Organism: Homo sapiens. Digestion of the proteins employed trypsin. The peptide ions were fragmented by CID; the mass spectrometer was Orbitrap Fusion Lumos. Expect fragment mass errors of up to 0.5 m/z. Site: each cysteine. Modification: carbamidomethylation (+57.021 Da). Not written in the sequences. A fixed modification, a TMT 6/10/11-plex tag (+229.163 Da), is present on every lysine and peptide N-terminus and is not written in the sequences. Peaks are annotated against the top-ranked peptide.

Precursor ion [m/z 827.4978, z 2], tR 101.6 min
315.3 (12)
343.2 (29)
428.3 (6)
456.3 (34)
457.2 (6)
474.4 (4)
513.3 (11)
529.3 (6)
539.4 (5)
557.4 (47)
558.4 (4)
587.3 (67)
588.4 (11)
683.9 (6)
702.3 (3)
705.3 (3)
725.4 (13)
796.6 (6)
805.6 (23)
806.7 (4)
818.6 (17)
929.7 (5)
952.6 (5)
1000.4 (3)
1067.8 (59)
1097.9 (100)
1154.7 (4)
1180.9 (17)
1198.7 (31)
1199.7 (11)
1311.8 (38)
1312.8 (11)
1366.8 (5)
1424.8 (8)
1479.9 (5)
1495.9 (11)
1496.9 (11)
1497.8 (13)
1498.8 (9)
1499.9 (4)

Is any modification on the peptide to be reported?
Nope.

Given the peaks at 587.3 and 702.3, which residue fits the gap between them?
Here the gap is 115.0, a match for aspartate (D) with its residue mass of 115.0.

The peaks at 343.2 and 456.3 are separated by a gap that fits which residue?
They sit 113.1 apart, and that matches leucine or isoleucine (L/I) (residue mass 113.1).

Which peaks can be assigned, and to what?
mz,ion
587.3,y4
557.4,b3
1311.8,y11
456.3,b2
1198.7,y10
343.2,b1
818.6,parent-H2O²⁺
725.4,b5
315.3,a1
588.4,y4 13C
1199.7,y10 13C
1312.8,y11 13C
796.6,a6
428.3,a2
529.3,a3
952.6,b7
1479.9,b11
539.4,b3-H2O
1366.8,b10
474.4,y3
558.4,b3 13C
1000.4,y8
702.3,y5

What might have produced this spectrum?
LLTPAVQDLWLR, 99%

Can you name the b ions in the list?
b1, b2, b3, b5, b7, b10 and b11.

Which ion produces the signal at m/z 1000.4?
The peak at m/z 1000.4 comes from y8, that is, the last 8 residues (AVQDLWLR), charge 1+.